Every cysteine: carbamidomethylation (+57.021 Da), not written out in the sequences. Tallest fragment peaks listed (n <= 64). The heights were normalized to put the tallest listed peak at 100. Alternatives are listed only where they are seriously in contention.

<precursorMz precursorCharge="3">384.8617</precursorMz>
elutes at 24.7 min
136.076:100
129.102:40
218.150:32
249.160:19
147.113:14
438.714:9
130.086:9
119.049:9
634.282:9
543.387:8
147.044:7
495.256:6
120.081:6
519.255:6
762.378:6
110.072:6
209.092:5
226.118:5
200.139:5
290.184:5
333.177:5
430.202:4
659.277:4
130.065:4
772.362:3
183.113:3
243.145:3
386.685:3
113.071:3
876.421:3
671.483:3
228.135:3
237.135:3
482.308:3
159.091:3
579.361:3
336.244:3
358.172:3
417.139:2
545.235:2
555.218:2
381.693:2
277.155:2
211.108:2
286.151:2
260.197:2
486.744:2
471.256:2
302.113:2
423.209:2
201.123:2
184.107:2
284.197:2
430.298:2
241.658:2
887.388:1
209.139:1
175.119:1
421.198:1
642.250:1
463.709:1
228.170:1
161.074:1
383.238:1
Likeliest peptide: YLNKN[+0.9840]WDAK
Assignment confidence: 99%
Not ruled out: none in contention
Elemental formula: C53H77N13O16 | Calculated mass: 1151.5611 Da | Share of listed intensity explained: 72% | Bonds covered: 8 of 8 | Precursor neutral mass: 1151.563 Da
Explained peaks:
129.102: y1-H2O
130.086: y1-NH3
136.076: imm Y
147.113: y1
159.091: imm W
200.139: y2-H2O
201.123: y2-NH3
218.150: y2
228.135: LN internal
243.145: NK internal
249.160: a2
277.155: b2
302.113: N[+0.9840]W internal
333.177: y3
358.172: NKN[+0.9840] internal
381.693: y6++
417.139: N[+0.9840]WD internal
430.202: y7-NH3++
438.714: y7++
471.256: LNKN[+0.9840] internal
486.744: y8-NH3++
495.256: y8++
519.255: y4
545.235: KN[+0.9840]WD internal
634.282: y5
762.378: y6
876.421: y7

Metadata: Sample origin: Homo sapiens. Sample conditions: strain: HEK293T; medium: DMEM with 10% fetal calf serum and 2 mM glutamine; method: Q Exactive, HCD, label-free. These are HCD spectra.